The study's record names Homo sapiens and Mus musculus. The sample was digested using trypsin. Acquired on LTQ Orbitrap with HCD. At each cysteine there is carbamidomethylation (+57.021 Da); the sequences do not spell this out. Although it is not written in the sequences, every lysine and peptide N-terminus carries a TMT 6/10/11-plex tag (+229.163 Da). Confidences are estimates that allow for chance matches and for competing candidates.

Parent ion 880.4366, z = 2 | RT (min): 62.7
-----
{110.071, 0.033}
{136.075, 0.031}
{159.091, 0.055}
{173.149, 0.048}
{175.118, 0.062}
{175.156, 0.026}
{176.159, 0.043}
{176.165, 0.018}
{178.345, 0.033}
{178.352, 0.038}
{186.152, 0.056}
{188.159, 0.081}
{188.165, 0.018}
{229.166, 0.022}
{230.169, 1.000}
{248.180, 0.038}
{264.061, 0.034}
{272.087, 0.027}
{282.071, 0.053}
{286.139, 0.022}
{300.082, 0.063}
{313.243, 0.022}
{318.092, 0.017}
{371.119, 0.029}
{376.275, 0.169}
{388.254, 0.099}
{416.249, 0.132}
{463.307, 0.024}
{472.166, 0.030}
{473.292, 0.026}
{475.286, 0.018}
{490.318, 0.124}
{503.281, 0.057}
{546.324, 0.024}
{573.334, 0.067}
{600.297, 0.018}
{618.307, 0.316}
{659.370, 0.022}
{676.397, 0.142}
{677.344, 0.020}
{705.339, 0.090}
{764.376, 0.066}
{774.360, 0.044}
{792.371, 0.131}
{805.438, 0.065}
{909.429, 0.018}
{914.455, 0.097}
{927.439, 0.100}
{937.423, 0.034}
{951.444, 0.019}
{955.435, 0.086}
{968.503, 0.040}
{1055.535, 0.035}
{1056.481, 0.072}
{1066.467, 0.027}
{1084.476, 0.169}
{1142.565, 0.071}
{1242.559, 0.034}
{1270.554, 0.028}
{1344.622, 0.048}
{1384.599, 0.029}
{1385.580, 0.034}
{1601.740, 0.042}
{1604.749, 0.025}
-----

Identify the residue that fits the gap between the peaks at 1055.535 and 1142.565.
For a gap of 87.030, the match is serine (S), with residue mass 87.032.

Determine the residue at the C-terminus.
Lysine, K.

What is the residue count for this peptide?
Number of residues: 10.

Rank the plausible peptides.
{"WSDSSYEWNK": 0.99}

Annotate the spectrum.
cleaved tag at 230.169, b3 at 618.307, y1 at 376.275, b7 at 1084.476, y3 at 676.397, b1 at 416.249, b5 at 792.371, y2 at 490.318, a6 at 927.439, a1 at 388.254, b4 at 705.339, b6 at 955.435, a7 at 1056.481, y7 at 1142.565, a5 at 764.376, y4 at 805.438, b2 at 503.281, Imm-W at 159.091, y9 at 1344.622, b5-H2O at 774.360, y5 at 968.503, y6 at 1055.535, a8 at 1242.559, b6-H2O at 937.423, Imm-Y at 136.075, b9 at 1384.599, b8 at 1270.554, b7-H2O at 1066.467, y2-NH3 at 473.292, y3-NH3 at 659.370, a4 at 677.344, b3-H2O at 600.297, a2 at 475.286

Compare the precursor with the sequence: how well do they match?
Calculated m/z 880.4382 implies an error of -1.8 ppm.

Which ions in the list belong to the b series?
b1, b2, b3, b4, b5, b6, b7, b8 and b9.

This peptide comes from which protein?
Calpain-1 catalytic subunit (Capn1, O35350, Mus musculus), residues 307 to 316.